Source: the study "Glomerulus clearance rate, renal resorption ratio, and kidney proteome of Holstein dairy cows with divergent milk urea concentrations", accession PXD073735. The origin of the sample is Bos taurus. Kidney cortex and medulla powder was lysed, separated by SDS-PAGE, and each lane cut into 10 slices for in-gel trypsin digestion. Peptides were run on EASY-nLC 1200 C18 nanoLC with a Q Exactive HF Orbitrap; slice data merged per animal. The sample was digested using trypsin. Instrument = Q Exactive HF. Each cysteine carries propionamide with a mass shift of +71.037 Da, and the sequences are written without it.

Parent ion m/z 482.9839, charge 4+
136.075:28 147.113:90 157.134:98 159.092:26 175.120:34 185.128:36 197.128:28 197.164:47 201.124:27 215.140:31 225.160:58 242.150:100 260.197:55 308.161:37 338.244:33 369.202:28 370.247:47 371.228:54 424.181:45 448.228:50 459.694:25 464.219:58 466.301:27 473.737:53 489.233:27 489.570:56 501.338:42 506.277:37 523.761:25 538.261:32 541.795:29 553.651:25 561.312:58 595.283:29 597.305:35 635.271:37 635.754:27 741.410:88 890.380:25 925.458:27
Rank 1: HGPVGLVHVDAHMDMADK
Confidence: 0.90
Other possibilities: none
Molecular formula: C82H129N25O25S2; Bond coverage: 7 of 17; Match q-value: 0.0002; From protein: Guanidino acid hydrolase, mitochondrial (AGMAT, A0A3Q1N858); Precursor neutral mass: 1927.906 Da
Fragment assignments:
m/z 147.113: y1+
m/z 464.219: y4+
m/z 424.181: y7++
m/z 459.694: y8++
m/z 635.271: y11++
m/z 448.228: b5+
m/z 561.312: b6+
m/z 506.277: b10++
m/z 541.795: b11++
m/z 489.233: b14+++
m/z 466.301: int. PVGLV